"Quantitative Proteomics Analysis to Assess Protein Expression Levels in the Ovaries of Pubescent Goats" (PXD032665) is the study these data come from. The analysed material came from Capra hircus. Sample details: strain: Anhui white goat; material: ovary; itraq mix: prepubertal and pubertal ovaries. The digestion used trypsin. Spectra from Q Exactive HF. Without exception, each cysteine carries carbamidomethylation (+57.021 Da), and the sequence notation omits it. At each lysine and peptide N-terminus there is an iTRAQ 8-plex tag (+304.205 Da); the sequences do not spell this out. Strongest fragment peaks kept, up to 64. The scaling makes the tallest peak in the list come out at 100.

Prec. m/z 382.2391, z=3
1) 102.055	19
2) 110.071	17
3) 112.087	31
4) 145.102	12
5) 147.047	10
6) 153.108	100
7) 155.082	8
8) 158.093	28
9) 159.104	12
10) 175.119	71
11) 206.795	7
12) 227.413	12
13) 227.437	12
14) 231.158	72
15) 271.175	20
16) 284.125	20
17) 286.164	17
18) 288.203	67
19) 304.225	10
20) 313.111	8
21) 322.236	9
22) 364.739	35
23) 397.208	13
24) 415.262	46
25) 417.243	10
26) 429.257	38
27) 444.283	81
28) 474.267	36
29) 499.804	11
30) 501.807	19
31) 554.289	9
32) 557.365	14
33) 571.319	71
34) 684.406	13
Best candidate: RLPGELR
ID confidence: medium, 80%
Alternatives: RLPGEIR [very low, 15%]
Measured neutral mass: 1143.695 Da
Peak labels under the best match:
1) 102.055	19 [imm(E)]
2) 110.071	17 [?]
3) 112.087	31 [imm(R-NH3)]
4) 145.102	12 [?]
5) 147.047	10 [?]
6) 153.108	100 [?]
7) 155.082	8 [internal-PG]
8) 158.093	28 [y1-NH3]
9) 159.104	12 [?]
10) 175.119	71 [y1]
11) 206.795	7 [?]
12) 227.413	12 [?]
13) 227.437	12 [?]
14) 231.158	72 [b1++]
15) 271.175	20 [y2-NH3]
16) 284.125	20 [internal-PGE]
17) 286.164	17 [y5++]
18) 288.203	67 [y2]
19) 304.225	10 [?]
20) 313.111	8 [?]
21) 322.236	9 [?]
22) 364.739	35 [b4++]
23) 397.208	13 [internal-LPGE]
24) 415.262	46 [?]
25) 417.243	10 [y3]
26) 429.257	38 [b5++]
27) 444.283	81 [?]
28) 474.267	36 [y4]
29) 499.804	11 [?]
30) 501.807	19 [?]
31) 554.289	9 [y5-NH3]
32) 557.365	14 [b2-NH3]
33) 571.319	71 [y5]
34) 684.406	13 [y6]